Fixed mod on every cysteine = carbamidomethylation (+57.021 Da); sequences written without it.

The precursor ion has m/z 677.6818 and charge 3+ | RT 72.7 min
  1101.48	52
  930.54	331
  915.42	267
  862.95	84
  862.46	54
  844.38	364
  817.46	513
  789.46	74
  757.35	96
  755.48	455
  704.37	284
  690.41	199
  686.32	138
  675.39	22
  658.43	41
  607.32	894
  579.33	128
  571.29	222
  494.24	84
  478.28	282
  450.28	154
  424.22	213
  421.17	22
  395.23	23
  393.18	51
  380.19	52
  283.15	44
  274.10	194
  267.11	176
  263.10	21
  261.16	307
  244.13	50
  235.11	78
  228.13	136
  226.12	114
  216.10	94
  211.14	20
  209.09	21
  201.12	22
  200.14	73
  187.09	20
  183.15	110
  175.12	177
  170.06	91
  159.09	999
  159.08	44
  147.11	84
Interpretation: LNIHEPIIWASADFYNK
Confidence: near certain, 99%
Mods: none
Elemental formula: C96H139N23O26
Error: -1.3 ppm
Share of listed intensity explained: 80%
Backbone bonds with an ion: 14 of 16
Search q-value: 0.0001
Peaks accounted for: y1 147.11, y2 261.16, y3 424.22, y4 571.29, y5 686.32, y6 757.35, y7 844.38, y8 915.42, b2 228.13, b4 478.28, b5 607.32, b6 704.37, b7 817.46, b8 930.54, y2-NH3 244.13, a2 200.14, a4 450.28, a5 579.33, a7 789.46, internal-AS 159.08, internal-PI-CO 183.15, internal-PI 211.14, internal-DF-CO 235.11, internal-DF 263.10, internal-HE 267.11, internal-SAD 274.10, internal-IHE 380.19, internal-SADF 421.17, internal-NIHE 494.24, Imm-W 159.09

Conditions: Taxonomy: Arabidopsis thaliana. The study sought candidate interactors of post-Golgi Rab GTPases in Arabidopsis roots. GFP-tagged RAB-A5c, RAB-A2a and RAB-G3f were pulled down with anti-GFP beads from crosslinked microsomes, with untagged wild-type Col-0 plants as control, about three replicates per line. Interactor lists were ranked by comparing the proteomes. Conditions of this sample: strain: Col-0; material: roots; treatment: naphthyl acetic acid; dose: 5 µM; time: 3 days after treatment (17 days growth); medium: 0.3x Murashige and Skoog, 1% sucrose, liquid; extract: anti-GFP co-immunoprecipitation of crosslinked microsomes. Digestion protease: trypsin. MS/MS acquired on Q Exactive.